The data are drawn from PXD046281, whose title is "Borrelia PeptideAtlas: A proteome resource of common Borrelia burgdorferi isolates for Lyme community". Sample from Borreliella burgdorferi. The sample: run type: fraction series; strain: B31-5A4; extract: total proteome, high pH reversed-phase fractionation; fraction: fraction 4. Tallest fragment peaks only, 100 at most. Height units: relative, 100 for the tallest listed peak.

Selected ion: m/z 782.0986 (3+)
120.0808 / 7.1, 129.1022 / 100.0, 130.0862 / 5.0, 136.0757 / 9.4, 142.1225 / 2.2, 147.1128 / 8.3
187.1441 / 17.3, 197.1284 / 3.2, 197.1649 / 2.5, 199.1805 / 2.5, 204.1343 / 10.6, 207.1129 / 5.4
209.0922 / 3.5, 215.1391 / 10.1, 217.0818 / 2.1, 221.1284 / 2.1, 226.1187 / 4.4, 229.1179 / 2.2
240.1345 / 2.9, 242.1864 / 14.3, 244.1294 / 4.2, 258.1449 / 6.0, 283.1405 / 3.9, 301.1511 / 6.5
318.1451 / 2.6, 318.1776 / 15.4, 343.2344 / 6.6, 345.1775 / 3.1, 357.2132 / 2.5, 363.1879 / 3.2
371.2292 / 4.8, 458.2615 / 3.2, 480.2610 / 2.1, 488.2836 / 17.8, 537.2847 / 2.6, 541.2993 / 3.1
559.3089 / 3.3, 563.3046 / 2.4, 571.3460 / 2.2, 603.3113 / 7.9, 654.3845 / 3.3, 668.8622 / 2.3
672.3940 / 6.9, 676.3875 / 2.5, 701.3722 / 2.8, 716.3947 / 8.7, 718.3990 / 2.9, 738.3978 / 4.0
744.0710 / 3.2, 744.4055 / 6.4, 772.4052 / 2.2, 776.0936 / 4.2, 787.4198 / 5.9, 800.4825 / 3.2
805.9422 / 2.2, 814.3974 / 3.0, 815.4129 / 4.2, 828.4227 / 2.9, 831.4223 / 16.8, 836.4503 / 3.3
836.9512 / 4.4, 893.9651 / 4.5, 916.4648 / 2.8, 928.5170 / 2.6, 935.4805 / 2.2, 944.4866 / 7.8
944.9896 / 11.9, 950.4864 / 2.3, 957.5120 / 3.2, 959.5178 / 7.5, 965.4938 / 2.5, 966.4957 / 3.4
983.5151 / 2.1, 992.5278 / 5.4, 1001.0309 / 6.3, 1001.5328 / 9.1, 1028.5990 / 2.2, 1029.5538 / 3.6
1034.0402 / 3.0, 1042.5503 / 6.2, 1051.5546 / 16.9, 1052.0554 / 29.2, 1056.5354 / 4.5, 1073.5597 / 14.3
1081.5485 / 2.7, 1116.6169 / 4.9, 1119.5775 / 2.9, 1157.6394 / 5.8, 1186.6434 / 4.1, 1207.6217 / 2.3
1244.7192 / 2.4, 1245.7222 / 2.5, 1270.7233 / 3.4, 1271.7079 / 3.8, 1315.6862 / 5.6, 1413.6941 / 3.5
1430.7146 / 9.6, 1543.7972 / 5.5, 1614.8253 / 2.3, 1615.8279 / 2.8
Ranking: no reliable match